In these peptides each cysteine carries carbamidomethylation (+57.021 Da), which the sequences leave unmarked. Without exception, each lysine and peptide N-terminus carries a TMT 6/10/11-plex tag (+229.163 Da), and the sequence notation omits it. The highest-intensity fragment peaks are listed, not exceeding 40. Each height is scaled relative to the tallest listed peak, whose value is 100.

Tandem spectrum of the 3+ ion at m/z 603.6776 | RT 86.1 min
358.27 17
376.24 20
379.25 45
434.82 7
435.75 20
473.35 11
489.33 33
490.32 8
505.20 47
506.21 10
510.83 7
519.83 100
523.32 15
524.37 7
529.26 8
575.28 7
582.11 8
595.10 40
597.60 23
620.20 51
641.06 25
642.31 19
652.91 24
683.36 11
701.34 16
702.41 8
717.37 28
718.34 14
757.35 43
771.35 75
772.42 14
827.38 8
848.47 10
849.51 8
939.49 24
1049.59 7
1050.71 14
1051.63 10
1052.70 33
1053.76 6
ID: DALLEPALHDEK
Certainty: very strong
Chemical formula: C75[13C]8H135N17[15N]2O25 | Theoretical neutral mass: 1808.0086 Da | Bond coverage: 10 of 11 | Species: Paratrimastix pyriformis
Fragment ions: {"y(7)++": 519.83, "b(5)": 771.35, "y(3)": 620.20, "y(2)": 505.20, "y(4)++": 379.25, "y(4)": 757.35, "b(9)++": 595.10, "y(11)+++": 489.33, "b(8)": 1052.70, "b(11)++": 717.37, "y(9)++": 641.06, "b(10)++": 652.91, "b(7)": 939.49, "precursor-H2O+++": 597.60, "y(1)": 376.24, "y(5)++": 435.75, "b(4)": 642.31, "y(1)-H2O": 358.27, "b(5) isotope": 772.42, "y(2) isotope": 506.21, "b(3)": 529.26, "b(6)++": 434.82, "y(7)-H2O++": 510.83, "y(8)-H2O++": 575.28, "b(8) isotope": 1053.76}

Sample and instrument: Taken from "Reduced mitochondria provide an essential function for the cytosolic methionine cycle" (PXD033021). Organism: Paratrimastix pyriformis. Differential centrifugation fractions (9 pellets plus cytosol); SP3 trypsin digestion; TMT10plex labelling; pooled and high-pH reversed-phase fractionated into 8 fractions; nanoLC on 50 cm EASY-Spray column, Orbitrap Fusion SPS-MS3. Recorded for this sample: material: cells; tmt channels: differential centrifugation subcellular fractions (LOPIT). The peptides result from digestion with trypsin. The instrument was Orbitrap Fusion, and the fragmentation method was CID. Fragment masses are of low resolution, good to about 0.5 m/z.